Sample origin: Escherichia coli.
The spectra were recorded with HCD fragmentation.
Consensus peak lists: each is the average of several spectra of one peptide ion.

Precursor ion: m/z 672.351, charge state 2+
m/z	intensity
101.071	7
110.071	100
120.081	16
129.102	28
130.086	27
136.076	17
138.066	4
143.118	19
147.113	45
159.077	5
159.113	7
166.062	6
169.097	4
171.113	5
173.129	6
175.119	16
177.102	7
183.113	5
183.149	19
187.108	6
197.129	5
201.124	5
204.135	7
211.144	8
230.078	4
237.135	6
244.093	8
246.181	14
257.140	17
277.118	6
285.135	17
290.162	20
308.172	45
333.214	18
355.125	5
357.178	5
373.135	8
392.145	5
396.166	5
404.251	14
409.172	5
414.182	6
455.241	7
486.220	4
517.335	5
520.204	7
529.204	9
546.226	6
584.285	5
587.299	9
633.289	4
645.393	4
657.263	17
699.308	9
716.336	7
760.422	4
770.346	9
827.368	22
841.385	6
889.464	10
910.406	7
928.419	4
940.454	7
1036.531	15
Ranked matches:
1. AVHFEDQLASVK	high
PTMs: none; Chemical formula: C60H94N16O19; Calculated monoisotopic mass: 1342.6881 Da; Intensity explained: 77%; Backbone bonds with an ion: 10 of 11; Protein match: Isocitrate lyase (aceA, P0A9G6); Order taken from the database: A1-V2
Fragment assignments:
y1	147.113
y2	246.181
y3	333.214
y4	404.251
y5	517.335
y6	645.393
y7	760.422
y8	889.464
y9	1036.531
y10^2	587.299
b2	171.113
b3	308.172
b4	455.241
b5	584.285
b6	699.308
b7	827.368
b8	940.454
y1-18	129.102
y1-17	130.086
b3-18	290.162
a2	143.118
int(AS)	159.077
int(SV-28)	159.113
int(SV-18)	169.097
int(SV)	187.108
int(VH)	237.135
int(DQ)	244.093
int(HF-28)	257.140
int(FE)	277.118
int(HF)	285.135
int(EDQ-18)	355.125
int(DQL)	357.178
int(EDQ)	373.135
int(FED)	392.145
int(HFE-18)	396.166
int(HFE)	414.182
int(EDQL)	486.220
int(FEDQ)	520.204
int(HFED)	529.204
Imm-Q	101.071
Imm-H	110.071
Imm-F	120.081